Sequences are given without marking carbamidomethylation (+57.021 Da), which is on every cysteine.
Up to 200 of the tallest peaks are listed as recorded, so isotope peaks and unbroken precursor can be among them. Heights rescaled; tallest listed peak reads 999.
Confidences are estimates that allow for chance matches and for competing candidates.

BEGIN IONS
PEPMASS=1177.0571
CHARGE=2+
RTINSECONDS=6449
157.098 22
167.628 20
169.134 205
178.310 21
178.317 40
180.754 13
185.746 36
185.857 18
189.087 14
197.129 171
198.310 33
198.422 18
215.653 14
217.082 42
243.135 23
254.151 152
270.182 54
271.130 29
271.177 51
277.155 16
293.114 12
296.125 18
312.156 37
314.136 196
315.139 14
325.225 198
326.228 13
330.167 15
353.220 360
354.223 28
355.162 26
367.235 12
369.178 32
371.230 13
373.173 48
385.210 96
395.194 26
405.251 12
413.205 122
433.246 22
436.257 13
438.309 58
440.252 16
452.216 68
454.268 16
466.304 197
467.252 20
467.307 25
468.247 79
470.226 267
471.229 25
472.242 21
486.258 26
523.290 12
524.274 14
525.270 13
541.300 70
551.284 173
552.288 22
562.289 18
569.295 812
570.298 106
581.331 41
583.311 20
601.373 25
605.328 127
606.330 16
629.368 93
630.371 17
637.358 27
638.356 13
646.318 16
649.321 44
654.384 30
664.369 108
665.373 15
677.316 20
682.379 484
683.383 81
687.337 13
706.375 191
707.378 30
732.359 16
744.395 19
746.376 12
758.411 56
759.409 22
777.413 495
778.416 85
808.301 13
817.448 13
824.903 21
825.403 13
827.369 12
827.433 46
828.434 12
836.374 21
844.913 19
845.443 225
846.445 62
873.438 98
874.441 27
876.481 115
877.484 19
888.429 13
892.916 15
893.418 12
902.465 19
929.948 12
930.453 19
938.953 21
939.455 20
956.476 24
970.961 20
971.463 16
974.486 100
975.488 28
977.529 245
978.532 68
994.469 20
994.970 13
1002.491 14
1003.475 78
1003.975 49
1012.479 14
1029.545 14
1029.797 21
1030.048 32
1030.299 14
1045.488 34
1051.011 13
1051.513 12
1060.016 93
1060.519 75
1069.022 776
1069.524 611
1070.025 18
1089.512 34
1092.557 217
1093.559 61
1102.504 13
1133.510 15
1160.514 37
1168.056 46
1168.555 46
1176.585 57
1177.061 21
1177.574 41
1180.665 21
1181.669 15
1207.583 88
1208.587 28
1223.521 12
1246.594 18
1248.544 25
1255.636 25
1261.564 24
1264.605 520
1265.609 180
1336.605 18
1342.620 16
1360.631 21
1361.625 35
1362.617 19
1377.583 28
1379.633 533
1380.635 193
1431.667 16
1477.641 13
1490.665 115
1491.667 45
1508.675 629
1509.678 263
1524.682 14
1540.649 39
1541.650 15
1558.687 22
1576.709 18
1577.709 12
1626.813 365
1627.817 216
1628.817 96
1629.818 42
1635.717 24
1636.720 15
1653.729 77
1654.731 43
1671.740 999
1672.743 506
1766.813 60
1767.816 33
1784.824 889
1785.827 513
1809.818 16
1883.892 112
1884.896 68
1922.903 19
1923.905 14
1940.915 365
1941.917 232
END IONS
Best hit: TDPVGVLYEDGDDTVATRSTEL
How sure: 99%
Modifications: none; Elemental formula: C99H157N25O41; Theoretical neutral mass: 2352.0969 Da; Share of listed intensity explained: 83%; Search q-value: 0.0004; Observed mass: 2352.100 Da
Ions assigned: internal VG (157.098), internal PV-CO (169.134), a2 (189.087), internal PV (197.129), b2 (217.082), y2-H2O (243.135), internal PVG (254.151), internal GVL (270.182), internal LY (277.155), internal YE (293.114), b3-H2O (296.125), internal DPV (312.156), b3 (314.136), b3 iso1 (315.139), internal PVGV (353.220), internal PVGV iso1 (354.223), internal DPVG (369.178), a4 (385.210), b4-H2O (395.194), b4 (413.205), internal GVLY (433.246), b5-H2O (452.216), internal PVGVL (466.304), internal PVGVL iso1 (467.307), b5 (470.226), b5 iso1 (471.229), a6 (541.300), b6-H2O (551.284), b6-H2O iso1 (552.288), b6 (569.295), b6 iso1 (570.298), y5 (605.328), y5 iso1 (606.330), internal PVGVLY (629.368), internal PVGVLY iso1 (630.371), a7 (654.384), b7-H2O (664.369), b7-H2O iso1 (665.373), b7 (682.379), b7 iso1 (683.383), y6 (706.375), y6 iso1 (707.378), y7 (777.413), y7 iso1 (778.416), a8 (817.448), y15-H2O(2+) (827.369), b8-H2O (827.433), b8-H2O iso1 (828.434), y15(2+) (836.374), b8 (845.443), b8 iso1 (846.445), y8 (876.481), y8 iso1 (877.484), y16(2+) (892.916), y16(2+) iso1 (893.418), b9-H2O (956.476), y18(2+) (970.961), y18(2+) iso1 (971.463), b9 (974.486), b9 iso1 (975.488), y9 (977.529), y9 iso1 (978.532), y20-H2O(2+) (1060.016), y20-H2O(2+) iso1 (1060.519), y20(2+) (1069.022), y20(2+) iso1 (1069.524), y20(2+) iso2 (1070.025), b10 (1089.512), y10 (1092.557), y10 iso1 (1093.559), b21-H2O(2+) (1102.504), precursor-H2O(2+) (1168.056), precursor-H2O(2+) iso1 (1168.555), precursor(2+) (1177.061), y11 (1207.583), y11 iso1 (1208.587), y12-H2O (1246.594), b12 (1261.564), y12 (1264.605), y12 iso1 (1265.609), y13-H2O (1361.625), y13 (1379.633), y13 iso1 (1380.635), b14 (1477.641), y14-H2O (1490.665), y14-H2O iso1 (1491.667), y14 (1508.675), y14 iso1 (1509.678), b15-H2O (1558.687), b15 (1576.709), b15 iso1 (1577.709), y15-H2O (1653.729), y15-H2O iso1 (1654.731), y15 (1671.740), y15 iso1 (1672.743), y16-H2O (1766.813), y16-H2O iso1 (1767.816), y16 (1784.824), y16 iso1 (1785.827), y17 (1883.892), y17 iso1 (1884.896), y18-H2O (1922.903), y18-H2O iso1 (1923.905), y18 (1940.915), y18 iso1 (1941.917)

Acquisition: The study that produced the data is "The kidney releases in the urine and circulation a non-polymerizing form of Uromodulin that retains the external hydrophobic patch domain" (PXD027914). This one is from Homo sapiens. Sample conditions: method: Orbitrap Fusion Lumos, chymotrypsin digest, EThcD. enzyme=chymotrypsin. MS/MS fragmentation: HCD.